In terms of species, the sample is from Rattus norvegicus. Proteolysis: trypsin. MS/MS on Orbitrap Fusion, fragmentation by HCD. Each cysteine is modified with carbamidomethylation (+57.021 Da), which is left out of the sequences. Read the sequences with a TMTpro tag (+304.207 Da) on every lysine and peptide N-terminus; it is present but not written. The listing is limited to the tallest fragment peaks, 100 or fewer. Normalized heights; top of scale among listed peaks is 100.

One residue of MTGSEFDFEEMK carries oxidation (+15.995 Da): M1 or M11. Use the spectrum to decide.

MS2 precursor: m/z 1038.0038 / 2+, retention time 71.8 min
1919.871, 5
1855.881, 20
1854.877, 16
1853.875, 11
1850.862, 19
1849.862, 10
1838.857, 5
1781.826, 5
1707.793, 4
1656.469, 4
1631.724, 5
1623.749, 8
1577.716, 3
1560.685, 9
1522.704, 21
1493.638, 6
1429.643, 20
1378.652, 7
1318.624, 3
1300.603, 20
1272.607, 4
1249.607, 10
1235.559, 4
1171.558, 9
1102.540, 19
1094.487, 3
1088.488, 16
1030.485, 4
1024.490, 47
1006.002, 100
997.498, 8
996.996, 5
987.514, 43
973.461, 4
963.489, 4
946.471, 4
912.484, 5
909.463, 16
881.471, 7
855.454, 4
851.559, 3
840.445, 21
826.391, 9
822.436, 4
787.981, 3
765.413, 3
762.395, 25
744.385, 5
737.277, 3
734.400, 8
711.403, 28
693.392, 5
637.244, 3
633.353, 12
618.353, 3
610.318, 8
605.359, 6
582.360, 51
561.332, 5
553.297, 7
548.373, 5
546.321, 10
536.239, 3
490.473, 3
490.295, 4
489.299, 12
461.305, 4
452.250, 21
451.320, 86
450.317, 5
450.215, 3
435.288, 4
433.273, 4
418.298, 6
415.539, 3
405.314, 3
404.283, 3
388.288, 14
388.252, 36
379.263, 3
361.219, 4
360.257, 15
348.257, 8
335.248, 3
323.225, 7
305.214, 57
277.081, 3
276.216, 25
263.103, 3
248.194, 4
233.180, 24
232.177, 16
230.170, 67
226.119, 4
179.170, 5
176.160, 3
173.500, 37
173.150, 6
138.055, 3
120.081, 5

Checked against y2 at 582.360, y3 at 711.403 and y5 at 987.514: M1 fits, no fit for M11. The site turns out to be M1: M(+15.99)TGSEFDFEEMK.

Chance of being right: 99%
Ion assignments:
120.081,imm(F)
305.214,tag ion
451.320,y1
452.250,b1
489.299,b2-CH4SO
546.321,b3-CH4SO
553.297,b2
582.360,y2
610.318,b3
633.353,b4-CH4SO
693.392,y3-H2O
711.403,y3
762.395,b5-CH4SO
822.436,y4-H2O
826.391,b5
840.445,y4
909.463,b6-CH4SO
973.461,b6
987.514,y5
1006.002,prec-CH4SO++
1024.490,b7-CH4SO
1088.488,b7
1102.540,y6
1171.558,b8-CH4SO
1235.559,b8
1249.607,y7
1300.603,b9-CH4SO
1378.652,y8
1429.643,b10-CH4SO
1493.638,b10
1522.704,y10
1560.685,b11-CH4SO
1623.749,y11